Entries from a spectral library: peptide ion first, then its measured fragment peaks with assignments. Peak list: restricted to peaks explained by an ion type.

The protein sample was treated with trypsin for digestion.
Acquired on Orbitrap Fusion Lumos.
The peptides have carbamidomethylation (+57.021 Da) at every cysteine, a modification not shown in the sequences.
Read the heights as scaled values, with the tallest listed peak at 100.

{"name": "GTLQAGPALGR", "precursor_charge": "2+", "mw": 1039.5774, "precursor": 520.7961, "peaks": [[101.071, 5, "immonium Q"], [131.081, 4, "a2"], [159.076, 4, "b2"], [175.118, 7, "y1"], [200.103, 4, "internal-QA"], [232.141, 10, "y2"], [242.149, 17, "internal-LQ"], [254.149, 24, "b3-H2O"], [345.224, 5, "y3"], [382.209, 4, "b4-H2O"], [416.261, 4, "y4"], [513.314, 30, "y5"], [570.335, 77, "y6"], [641.371, 100, "y7"], [752.404, 21, "y8-NH3"], [769.430, 42, "y8"], [882.521, 7, "y9"]]}
Estimated probability: 0.99

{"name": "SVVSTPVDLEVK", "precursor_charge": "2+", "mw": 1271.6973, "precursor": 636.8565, "peaks": [[159.113, 30, "a2"], [187.107, 27, "b2"], [286.176, 5, "b3"], [312.155, 5, "internal-PVD"], [488.307, 4, "y4"], [543.800, 100, "y10²⁺"], [554.283, 9, "internal-PVDLE"], [603.333, 5, "y5"], [653.344, 3, "internal-PVDLEV"], [799.454, 36, "y7"], [882.491, 5, "y8-H2O"], [900.499, 7, "y8"], [987.532, 22, "y9"], [1086.597, 17, "y10"]]}
Estimated probability: 0.99

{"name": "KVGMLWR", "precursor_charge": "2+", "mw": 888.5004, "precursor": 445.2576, "peaks": [[101.107, 3, "a1"], [159.092, 11, "immonium W"], [175.119, 12, "y1"], [228.169, 4, "b2"], [288.138, 3, "internal-VGM"], [300.172, 2, "internal-LW"], [302.152, 2, "internal-GML"], [344.172, 8, "y2-NH3"], [361.195, 4, "y2"], [436.744, 3, "prec-NH3²⁺"], [457.253, 2, "y3-NH3"], [474.277, 4, "y3"], [605.326, 2, "y4"], [662.343, 100, "y5"], [761.411, 67, "y6"]]}
Estimated probability: 0.99

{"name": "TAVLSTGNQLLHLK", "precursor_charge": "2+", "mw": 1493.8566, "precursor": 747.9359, "peaks": [[129.102, 3, "y1-H2O"], [145.097, 19, "a2"], [147.112, 4, "y1"], [173.092, 63, "b2"], [185.165, 12, "internal-VL-CO"], [201.123, 4, "internal-LS"], [213.160, 6, "internal-VL"], [251.150, 10, "internal-LH"], [260.196, 7, "y2"], [272.160, 74, "b3"], [300.192, 2, "internal-VLS"], [357.248, 4, "a4"], [364.234, 3, "internal-LLH"], [385.246, 4, "b4"], [397.255, 30, "y3"], [503.300, 5, "y9-H2O²⁺"], [510.339, 12, "y4"], [623.420, 6, "y5"], [865.516, 6, "y7"], [922.544, 27, "y8"], [1023.593, 34, "y9"], [1092.609, 8, "y10-H2O"], [1110.624, 100, "y10"], [1223.710, 48, "y11"], [1322.772, 8, "y12"]]}
Estimated probability: 0.99

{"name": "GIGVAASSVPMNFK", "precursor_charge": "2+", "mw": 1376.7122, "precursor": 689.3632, "peaks": [[120.081, 10, "immonium F"], [129.102, 25, "y1-H2O"], [143.118, 19, "a2"], [157.097, 5, "internal-GV"], [171.113, 12, "b2"], [228.134, 31, "b3"], [294.180, 4, "y2"], [299.171, 8, "internal-GVAA"], [299.207, 16, "a4"], [327.201, 5, "b4"], [343.144, 15, "internal-PMN"], [391.197, 4, "y3-NH3"], [408.223, 12, "y3"], [490.211, 9, "internal-PMNF"], [619.289, 11, "y5-NH3"], [636.316, 100, "y5"], [735.381, 8, "y6"], [822.416, 9, "y7"], [909.448, 24, "y8"], [980.486, 19, "y9"], [1051.523, 34, "y10"], [1207.617, 6, "y12"]]}
Estimated probability: 0.99